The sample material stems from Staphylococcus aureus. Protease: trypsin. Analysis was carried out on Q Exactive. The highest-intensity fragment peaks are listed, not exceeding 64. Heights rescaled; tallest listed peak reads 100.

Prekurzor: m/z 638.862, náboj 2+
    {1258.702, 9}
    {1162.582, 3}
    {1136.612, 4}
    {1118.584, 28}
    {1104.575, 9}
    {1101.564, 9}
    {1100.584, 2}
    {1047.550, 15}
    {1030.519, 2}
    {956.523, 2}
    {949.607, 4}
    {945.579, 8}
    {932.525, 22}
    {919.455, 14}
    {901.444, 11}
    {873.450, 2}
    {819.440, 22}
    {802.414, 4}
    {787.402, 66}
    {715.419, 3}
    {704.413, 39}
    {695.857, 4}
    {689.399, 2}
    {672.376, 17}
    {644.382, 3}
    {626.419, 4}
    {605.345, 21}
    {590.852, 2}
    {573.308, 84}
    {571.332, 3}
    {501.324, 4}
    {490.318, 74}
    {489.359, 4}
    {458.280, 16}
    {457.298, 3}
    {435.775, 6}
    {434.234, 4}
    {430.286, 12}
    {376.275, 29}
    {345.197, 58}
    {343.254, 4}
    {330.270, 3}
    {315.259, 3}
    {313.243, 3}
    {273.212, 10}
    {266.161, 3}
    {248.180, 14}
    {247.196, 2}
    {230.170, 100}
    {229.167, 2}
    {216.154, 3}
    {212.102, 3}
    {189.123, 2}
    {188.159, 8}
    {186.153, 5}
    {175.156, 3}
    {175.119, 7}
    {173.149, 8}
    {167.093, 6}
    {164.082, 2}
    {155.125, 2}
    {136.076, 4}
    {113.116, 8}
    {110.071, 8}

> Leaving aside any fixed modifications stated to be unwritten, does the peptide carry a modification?
Yes. Modification list: a TMT 6/10/11-plex tag on the N-terminus and a TMT 6/10/11-plex tag on K7.

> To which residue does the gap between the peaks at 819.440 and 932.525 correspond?
They sit 113.085 apart, and that matches leucine or isoleucine (L/I) (residue mass 113.084).

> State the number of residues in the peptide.
Its length is 7 residues.

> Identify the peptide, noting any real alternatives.
(+229.16)-DIDVDNK(+229.16) (0.99)

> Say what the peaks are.
230.170 is tag ion | 345.197 is b1 | 376.275 is y1 | 430.286 is a2 | 458.280 is b2 | 490.318 is y2 | 573.308 is b3 | 605.345 is y3 | 644.382 is a4 | 672.376 is b4 | 704.413 is y4 | 787.402 is b5 | 802.414 is y5-NH3 | 819.440 is y5 | 873.450 is a6 | 901.444 is b6 | 932.525 is y6

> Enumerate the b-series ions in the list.
b1, b2, b3, b4, b5 and b6.

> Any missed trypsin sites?
It has none.

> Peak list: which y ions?
y1, y2, y3, y4, y5 and y6.

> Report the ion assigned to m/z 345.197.
The peak at m/z 345.197 comes from b1, that is, the first residue (D), charge 1+.